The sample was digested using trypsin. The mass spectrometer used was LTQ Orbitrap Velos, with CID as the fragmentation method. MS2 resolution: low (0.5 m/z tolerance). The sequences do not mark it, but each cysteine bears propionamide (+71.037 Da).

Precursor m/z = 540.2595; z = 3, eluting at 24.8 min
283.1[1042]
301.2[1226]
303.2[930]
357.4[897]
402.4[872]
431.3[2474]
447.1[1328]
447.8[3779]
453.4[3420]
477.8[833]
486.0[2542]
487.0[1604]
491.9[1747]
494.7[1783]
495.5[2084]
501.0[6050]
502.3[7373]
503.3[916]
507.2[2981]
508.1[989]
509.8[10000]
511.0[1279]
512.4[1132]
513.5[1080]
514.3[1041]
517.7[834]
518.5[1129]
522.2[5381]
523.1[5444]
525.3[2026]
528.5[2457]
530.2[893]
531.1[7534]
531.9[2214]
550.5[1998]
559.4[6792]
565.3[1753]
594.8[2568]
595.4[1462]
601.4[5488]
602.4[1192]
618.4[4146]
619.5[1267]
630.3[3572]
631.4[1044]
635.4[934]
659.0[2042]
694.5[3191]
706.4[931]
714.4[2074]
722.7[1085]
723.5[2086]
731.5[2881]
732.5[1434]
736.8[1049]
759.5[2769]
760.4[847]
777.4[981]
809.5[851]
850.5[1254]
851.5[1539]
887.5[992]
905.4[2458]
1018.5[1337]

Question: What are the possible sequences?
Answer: YHEM(ox)EAQIVAQAGR (very high, 99%)

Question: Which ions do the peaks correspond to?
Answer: {"b2 or y6²⁺": 301.2, "y3": 303.2, "y4": 431.3, "b7²⁺": 453.4, "y5": 502.3, "y5 iso1": 503.3, "b8²⁺": 509.8, "y10²⁺": 522.2, "b9²⁺": 559.4, "b10²⁺": 594.8, "y6": 601.4, "y6 iso1": 602.4, "b11²⁺": 659.0, "b12²⁺": 694.5, "b5": 706.4, "y7": 714.4, "b6": 777.4, "b7": 905.4, "b8": 1018.5}

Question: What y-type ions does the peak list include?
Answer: y3, y4, y5, y6, y7 and y10.

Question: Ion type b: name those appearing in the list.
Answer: b5, b6, b7, b8, b9, b10, b11 and b12.

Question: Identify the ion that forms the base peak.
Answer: m/z 509.8 is b8²⁺: the first 8 residues (YHEMEAQI), charge 2+.

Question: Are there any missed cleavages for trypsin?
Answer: Missed sites: 0.